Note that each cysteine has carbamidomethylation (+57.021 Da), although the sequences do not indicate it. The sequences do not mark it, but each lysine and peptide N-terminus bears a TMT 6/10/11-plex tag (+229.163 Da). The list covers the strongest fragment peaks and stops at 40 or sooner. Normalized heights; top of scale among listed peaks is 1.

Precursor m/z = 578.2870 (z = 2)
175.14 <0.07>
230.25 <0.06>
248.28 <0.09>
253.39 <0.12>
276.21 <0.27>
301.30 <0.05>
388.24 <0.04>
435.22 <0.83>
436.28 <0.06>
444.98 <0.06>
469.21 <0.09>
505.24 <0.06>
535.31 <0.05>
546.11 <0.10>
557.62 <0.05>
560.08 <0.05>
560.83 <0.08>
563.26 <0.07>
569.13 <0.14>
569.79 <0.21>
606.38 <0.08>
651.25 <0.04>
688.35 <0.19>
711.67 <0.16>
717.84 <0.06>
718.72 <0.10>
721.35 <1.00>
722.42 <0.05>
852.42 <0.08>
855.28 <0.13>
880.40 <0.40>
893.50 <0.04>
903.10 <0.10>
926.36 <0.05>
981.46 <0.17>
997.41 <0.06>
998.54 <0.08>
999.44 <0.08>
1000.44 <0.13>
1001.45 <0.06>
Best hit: ASFADMER
Estimated confidence: 99%
Also possible: none
Elemental formula: C46[13C]4H79N12[15N]O16S
Matched intensity: 49%
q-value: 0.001
Source protein: Dynein heavy chain 8 (PAPYR_5947, A0ABQ8ULL9)
Location: 820-827
Order taken from the database: none
Assigned peaks:
175.14 <0.07> = y1
230.25 <0.06> = unassigned
248.28 <0.09> = unassigned
253.39 <0.12> = unassigned
276.21 <0.27> = unassigned
301.30 <0.05> = b1
388.24 <0.04> = b2
435.22 <0.83> = y3
436.28 <0.06> = y3 iso1
444.98 <0.06> = unassigned
469.21 <0.09> = unassigned
505.24 <0.06> = unassigned
535.31 <0.05> = b3
546.11 <0.10> = unassigned
557.62 <0.05> = unassigned
560.08 <0.05> = unassigned
560.83 <0.08> = unassigned
563.26 <0.07> = unassigned
569.13 <0.14> = precursor-18^2
569.79 <0.21> = unassigned
606.38 <0.08> = b4
651.25 <0.04> = unassigned
688.35 <0.19> = unassigned
711.67 <0.16> = unassigned
717.84 <0.06> = unassigned
718.72 <0.10> = unassigned
721.35 <1.00> = b5
722.42 <0.05> = b5 iso1
852.42 <0.08> = b6
855.28 <0.13> = y7
880.40 <0.40> = unassigned
893.50 <0.04> = unassigned
903.10 <0.10> = unassigned
926.36 <0.05> = unassigned
981.46 <0.17> = b7
997.41 <0.06> = unassigned
998.54 <0.08> = unassigned
999.44 <0.08> = unassigned
1000.44 <0.13> = unassigned
1001.45 <0.06> = unassigned

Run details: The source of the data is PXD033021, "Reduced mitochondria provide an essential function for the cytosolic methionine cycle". Sample species: Paratrimastix pyriformis. Experimental condition: material: cells; tmt channels: differential centrifugation subcellular fractions (LOPIT). Peptides were generated by digestion with trypsin. Instrument used: Orbitrap Fusion. Fragmentation used: CID. Fragment tolerance: 0.5 m/z.